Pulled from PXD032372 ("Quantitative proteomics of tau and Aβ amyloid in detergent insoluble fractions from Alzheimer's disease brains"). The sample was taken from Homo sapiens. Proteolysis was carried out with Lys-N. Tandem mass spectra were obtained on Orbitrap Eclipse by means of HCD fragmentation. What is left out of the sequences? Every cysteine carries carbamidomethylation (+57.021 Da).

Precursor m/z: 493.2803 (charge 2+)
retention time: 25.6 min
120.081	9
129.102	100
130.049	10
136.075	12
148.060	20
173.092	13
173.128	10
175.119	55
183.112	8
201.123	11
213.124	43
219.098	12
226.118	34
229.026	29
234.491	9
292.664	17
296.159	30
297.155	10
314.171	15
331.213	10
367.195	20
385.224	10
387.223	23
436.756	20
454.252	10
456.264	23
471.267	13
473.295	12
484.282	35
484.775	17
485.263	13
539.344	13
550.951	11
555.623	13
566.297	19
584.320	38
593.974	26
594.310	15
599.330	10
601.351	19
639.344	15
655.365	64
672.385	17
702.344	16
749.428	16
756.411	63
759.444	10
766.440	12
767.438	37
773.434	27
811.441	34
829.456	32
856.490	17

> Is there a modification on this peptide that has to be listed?
Yes, this peptide carries acetylation on the N-terminus.

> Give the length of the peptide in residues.
9 residues in total.

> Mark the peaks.
175.119 = y1, 331.213 = y2, 473.295 = y4, 601.351 = y5, 672.385 = y6, 773.434 = y7, 387.223 = y7^2+, 436.756 = y8^2+, 213.124 = b2, 314.171 = b3, 811.441 = b8, 385.224 = y3-17, 456.264 = y4-17, 584.320 = y5-17, 292.664 = y5-17^2+, 655.365 = y6-17, 756.411 = y7-17, 296.159 = b3-18, 367.195 = b4-18, 566.297 = b6-18, 484.282 = precursor-18^2+, 484.775 = precursor-17^2+, 173.092 = internal TA, 173.128 = internal VT-28, 183.112 = internal VT-18, 201.123 = internal VT

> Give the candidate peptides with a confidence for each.
(ac)-AVTAQAARR - 0.99

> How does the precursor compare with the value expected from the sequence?
Expected m/z 493.2805; deviation -0.4 ppm.

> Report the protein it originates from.
Phosphomannomutase 1 (PMM1, Q92871), residues 2 to 10.

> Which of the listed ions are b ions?
b2, b3 and b8.

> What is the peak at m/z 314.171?
m/z 314.171 corresponds to b3, i.e. the first 3 residues (AVT), charge 1+.